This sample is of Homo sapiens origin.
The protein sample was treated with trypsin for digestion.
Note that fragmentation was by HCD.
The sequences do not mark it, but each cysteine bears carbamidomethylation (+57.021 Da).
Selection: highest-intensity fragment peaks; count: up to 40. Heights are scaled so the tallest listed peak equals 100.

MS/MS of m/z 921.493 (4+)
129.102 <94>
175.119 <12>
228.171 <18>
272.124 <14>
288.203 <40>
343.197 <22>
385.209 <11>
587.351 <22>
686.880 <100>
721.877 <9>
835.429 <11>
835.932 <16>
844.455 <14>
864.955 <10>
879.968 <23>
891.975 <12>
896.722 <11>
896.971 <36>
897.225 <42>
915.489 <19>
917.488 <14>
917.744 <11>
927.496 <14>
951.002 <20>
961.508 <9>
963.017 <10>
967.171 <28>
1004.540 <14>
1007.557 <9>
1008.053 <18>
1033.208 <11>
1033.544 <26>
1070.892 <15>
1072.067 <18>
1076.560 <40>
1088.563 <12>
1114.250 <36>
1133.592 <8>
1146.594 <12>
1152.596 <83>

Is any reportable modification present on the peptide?
No, there is none to report.

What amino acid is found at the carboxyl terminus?
Arginine, symbol R.

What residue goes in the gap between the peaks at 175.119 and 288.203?
They sit 113.084 apart, and that matches leucine or isoleucine (L/I) (residue mass 113.084).

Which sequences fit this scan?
{"VKDLESLFHRSEVELAAALSDKRGLESDVAELR": 0.99}

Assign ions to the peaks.
y1	175.119
b2	228.171
y2	288.203
b3	343.197
internal ELAA	385.209
y5	587.351
y12++	686.880
b14++	835.429
y15-NH3++	835.932
y15++	844.455
y16++	879.968
b15++	891.975
y32++++	896.722
y32++++ isotope	896.971
y32++++ 2nd isotope	897.225
y17++	915.489
b16++	927.496
y18++	951.002
b17++	963.017
y27+++	1004.540
y19++	1007.557
y19++ isotope	1008.053
y28+++	1033.544
y20++	1072.067
y29+++	1076.560
y10	1088.563
y30+++	1114.250
y31+++	1152.596